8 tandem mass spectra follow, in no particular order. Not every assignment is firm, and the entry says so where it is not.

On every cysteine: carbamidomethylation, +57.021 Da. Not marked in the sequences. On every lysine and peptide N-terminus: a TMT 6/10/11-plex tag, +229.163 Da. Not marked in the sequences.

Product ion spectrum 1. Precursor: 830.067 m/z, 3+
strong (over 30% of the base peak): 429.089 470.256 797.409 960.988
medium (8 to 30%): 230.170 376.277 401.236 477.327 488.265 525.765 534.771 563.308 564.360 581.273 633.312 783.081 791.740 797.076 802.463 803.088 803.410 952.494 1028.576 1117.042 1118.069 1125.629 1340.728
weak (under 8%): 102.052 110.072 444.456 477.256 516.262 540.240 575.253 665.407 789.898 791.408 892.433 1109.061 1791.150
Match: GGGS(ph)PPRDDSQPPEHTSTK
Certainty: very likely
Runners-up: GGGSPPRDDS(ph)QPPEHTSTK, long shot
Modifications: phosphorylation on S4
Elemental formula: C95[13C]8H165N28[15N]2O39P
Share of listed intensity explained: 59%
Bonds covered: 9 of 18
Protein: B-related factor 1 (Brf1, A6KBX3)
Order taken from the database: G1-G3, P5-Q11, P13-E14
Explained peaks, taking the likeliest candidate: 110.072 Imm-H, 230.170 whole tag, 376.277 y1, 401.236 b3, 470.256 b4-H3PO4, 477.327 y2, 525.765 b9-H3PO4(2+), 563.308 y8(2+), 564.360 y3, 581.273 internal PPRDD, 633.312 b11-H3PO4(2+), 665.407 y4, 797.409 parent-H3PO4(3+), 802.463 y5, 960.988 y15(2+), 1028.576 y7, 1125.629 y8

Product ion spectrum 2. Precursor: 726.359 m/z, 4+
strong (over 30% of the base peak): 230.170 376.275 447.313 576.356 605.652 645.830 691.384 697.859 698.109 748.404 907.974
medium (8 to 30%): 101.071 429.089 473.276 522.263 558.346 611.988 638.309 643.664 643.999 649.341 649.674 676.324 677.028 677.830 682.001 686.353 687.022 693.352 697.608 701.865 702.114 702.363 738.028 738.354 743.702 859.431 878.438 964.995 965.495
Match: S(ph)SSKDSRPSQAAGDNQGDEAK
Certainty: long shot
Runners-up: SS(ph)SKDSRPSQAAGDNQGDEAK, long shot; SSS(ph)KDSRPSQAAGDNQGDEAK, long shot
Explained peaks, taking the likeliest candidate: 101.071 Imm-Q, 230.170 whole tag, 376.275 y1, 447.313 y2, 473.276 b5-H3PO4(2+), 522.263 b5(2+), 558.346 y3-H2O, 576.356 y3, 638.309 b14(3+), 676.324 b15(3+), 691.384 y4, 701.865 parent-H3PO4(4+), 702.114 parent-H3PO4(4+) M+1, 702.363 parent-H3PO4(4+) M+2, 748.404 y5, 859.431 y6-NH3, 907.974 b14-H3PO4(2+), 964.995 b15-H3PO4(2+), 965.495 b15-H3PO4(2+) M+1

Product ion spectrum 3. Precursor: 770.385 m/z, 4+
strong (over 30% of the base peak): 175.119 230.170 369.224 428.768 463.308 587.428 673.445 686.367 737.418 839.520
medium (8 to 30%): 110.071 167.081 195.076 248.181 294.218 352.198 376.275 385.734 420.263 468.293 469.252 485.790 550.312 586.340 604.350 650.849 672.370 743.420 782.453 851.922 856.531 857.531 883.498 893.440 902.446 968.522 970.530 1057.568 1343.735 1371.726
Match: TVSSPPTS(ph)PRPGSAATM(ox)ASSTSNIVPPR
Certainty: toss-up
Runners-up: TVSSPPT(ph)SPRPGSAATM(ox)ASSTSNIVPPR, long shot; TVSSPPTSPRPGS(ph)AATM(ox)ASSTSNIVPPR, long shot
Explained peaks, taking the likeliest candidate: 175.119 y1, 230.170 whole tag, 352.198 y3-NH3, 369.224 y3, 468.293 y4, 586.340 b4-H2O, 604.350 b4, 782.453 y7, 851.922 b15(2+), 883.498 y8, 893.440 b16-H2O(2+), 902.446 b16(2+), 968.522 b8-H3PO4, 970.530 y9, 1057.568 y10

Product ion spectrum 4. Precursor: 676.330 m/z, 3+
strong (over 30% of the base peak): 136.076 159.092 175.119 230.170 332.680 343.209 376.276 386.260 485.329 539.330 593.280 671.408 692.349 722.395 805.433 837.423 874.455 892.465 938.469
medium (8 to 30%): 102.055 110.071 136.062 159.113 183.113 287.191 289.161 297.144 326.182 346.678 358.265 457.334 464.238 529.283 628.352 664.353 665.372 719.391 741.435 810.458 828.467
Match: SM(ox)EVLSVTDGGS(ph)PVPAR
Certainty: near certain
Runners-up: n/a
Modifications: oxidation on M2 and phosphorylation on S12
Elemental formula: C79[13C]4H141N21[15N]O32PS
Share of listed intensity explained: 62%
Bonds covered: 8 of 16
Protein: Serine/threonine-protein kinase BRSK2 (Brsk2, D3ZML2)
Order taken from the database: S1-M2, V7-S12, P13-V14, P15-A16
Explained peaks: 102.055 Imm-E, 175.119 y1, 230.170 whole tag, 326.182 y3-NH3, 343.209 y3, 464.238 b2, 529.283 b3-CH4SO, 539.330 y5, 593.280 b3, 628.352 b4-CH4SO, 664.353 a4, 665.372 y7-H3PO4, 692.349 b4, 722.395 y8-H3PO4, 741.435 b5-CH4SO, 805.433 b5, 828.467 b6-CH4SO, 837.423 y9-H3PO4, 874.455 b6-H2O, 892.465 b6, 938.469 y10-H3PO4

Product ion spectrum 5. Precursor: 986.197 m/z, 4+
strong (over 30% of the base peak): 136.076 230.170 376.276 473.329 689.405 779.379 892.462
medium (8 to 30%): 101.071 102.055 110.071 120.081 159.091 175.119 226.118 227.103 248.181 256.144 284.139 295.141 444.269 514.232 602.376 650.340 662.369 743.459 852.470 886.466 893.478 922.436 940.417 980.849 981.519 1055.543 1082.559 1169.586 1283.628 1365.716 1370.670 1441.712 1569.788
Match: SEGFELYNNSAQNGS(ph)PESPQMPWTEYSEPK
Certainty: toss-up
Runners-up: SEGFELYNNSAQNGSPES(ph)PQMPWTEYSEPK, toss-up
Protein: Afadin (Afdn, O35889)
Explained peaks, taking the likeliest candidate: 101.071 Imm-Q, 102.055 Imm-E, 120.081 Imm-F, 136.076 Imm-Y, 159.091 Imm-W, 226.118 internal PQ, 227.103 internal PE, 230.170 whole tag, 256.144 internal PW-CO, 284.139 internal PW, 376.276 y1, 473.329 y2, 514.232 internal PWTE, 602.376 y3, 650.340 b4, 689.405 y4, 779.379 b5, 852.470 y5, 892.462 b6, 981.519 y6, 1055.543 b7, 1082.559 y7, 1169.586 b8, 1283.628 b9, 1365.716 y9, 1370.670 b10, 1441.712 b11

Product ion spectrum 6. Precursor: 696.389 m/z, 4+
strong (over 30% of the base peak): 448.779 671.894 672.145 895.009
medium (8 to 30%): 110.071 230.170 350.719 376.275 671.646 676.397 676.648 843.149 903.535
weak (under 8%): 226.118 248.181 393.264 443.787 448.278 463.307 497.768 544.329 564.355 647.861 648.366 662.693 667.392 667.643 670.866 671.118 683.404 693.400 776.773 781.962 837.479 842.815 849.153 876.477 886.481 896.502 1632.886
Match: VSAGRLT(ph)PESQSKPLETSK
Certainty: near certain
Runners-up: n/a
Modifications: phosphorylation on T7
Elemental formula: C109[13C]12H208N28[15N]3O40P
Share of listed intensity explained: 70%
Bonds covered: 9 of 18
Protein: Synaptojanin-1 (Synj1, Q62910)
Order taken from the database: V1-G4, L6-T7, P8-E9, S10-K13, P14-L15
Explained peaks: 230.170 whole tag, 350.719 b5(2+), 376.275 y1, 448.779 b7-H3PO4(2+), 463.307 y2, 497.768 b7(2+), 544.329 b4, 564.355 y3, 671.894 parent-H3PO4(4+), 672.145 parent-H3PO4(4+) M+1, 683.404 b5-NH3, 693.400 y4, 781.962 y10(2+), 837.479 y11-H2O(2+), 886.481 internal PESQSK, 895.009 y12(2+), 903.535 y6

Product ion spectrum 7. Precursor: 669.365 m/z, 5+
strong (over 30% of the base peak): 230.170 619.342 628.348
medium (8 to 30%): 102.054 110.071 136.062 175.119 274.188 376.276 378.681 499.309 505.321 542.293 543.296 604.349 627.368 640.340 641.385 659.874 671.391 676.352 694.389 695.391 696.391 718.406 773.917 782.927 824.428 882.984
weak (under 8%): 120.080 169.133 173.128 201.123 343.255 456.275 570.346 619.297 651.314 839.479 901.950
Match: SLS(ph)PGKENINSLEVEKESEEK
Certainty: very likely
Runners-up: S(ph)LSPGKENINSLEVEKESEEK, long shot
Modifications: phosphorylation on S3
Elemental formula: C130[13C]16H245N30[15N]4O51P
Share of listed intensity explained: 55%
Bonds covered: 9 of 20
Protein: Pinin (Pnn, D3ZAY8)
Order taken from the database: S1-E7, I9-N10, V14-E15, K16-E19
Explained peaks, taking the likeliest candidate: 102.054 Imm-E, 173.128 internal SL-CO, 201.123 internal SL, 230.170 whole tag, 376.276 y1, 499.309 b3-H3PO4, 505.321 y2, 570.346 b7-H3PO4(2+), 604.349 y6(2+), 619.342 b7(2+), 627.368 b8-H3PO4(2+), 641.385 internal PGKE, 659.874 y7-H2O(2+), 676.352 b8(2+), 718.406 y8(2+), 773.917 y9-H2O(2+), 782.927 y9(2+), 824.428 b11-H2O(2+), 839.479 y10(2+), 882.984 y11(2+)

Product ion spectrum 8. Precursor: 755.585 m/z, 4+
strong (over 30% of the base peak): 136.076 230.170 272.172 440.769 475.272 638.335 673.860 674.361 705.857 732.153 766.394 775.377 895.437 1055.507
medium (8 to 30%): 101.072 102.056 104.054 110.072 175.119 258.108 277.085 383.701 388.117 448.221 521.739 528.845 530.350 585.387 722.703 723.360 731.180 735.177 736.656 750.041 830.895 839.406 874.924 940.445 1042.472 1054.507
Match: SSAYQEM(ox)MAQGTSEEQNHLGRS(ph)PR
Certainty: likely
Runners-up: SSAYQEM(ox)MAQGTS(ph)EEQNHLGRSPR, long shot
Protein: DSN1 component of MIS12 kinetochore complex (Dsn1, A0A8I6AFX7)
Explained peaks, taking the likeliest candidate: 101.072 Imm-Q, 102.056 Imm-E, 104.054 Imm-M, 110.072 Imm-H, 136.076 Imm-Y, 175.119 y1, 230.170 whole tag, 258.108 internal QE, 272.172 y2, 277.085 internal EM(ox), 475.272 b3, 638.335 b4, 766.394 b5, 775.377 y14-H3PO4(2+), 839.406 y15-H3PO4(2+), 874.924 y16-H3PO4(2+), 895.437 b6, 940.445 y17-H3PO4(2+), 1042.472 b7

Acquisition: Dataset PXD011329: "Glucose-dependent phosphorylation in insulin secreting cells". The sample derives from Rattus norvegicus. RIPA lysis, TCEP reduction, iodoacetamide alkylation, methanol/chloroform precipitation, trypsin/LysC digestion, TMT10plex labelling and pooling, TiO2 phosphopeptide enrichment; nano RP-LC MS/MS on an LTQ Orbitrap Elite with C18 PepMap columns. The protease here was trypsin. The mass spectrometer used for acquisition was LTQ Orbitrap Elite.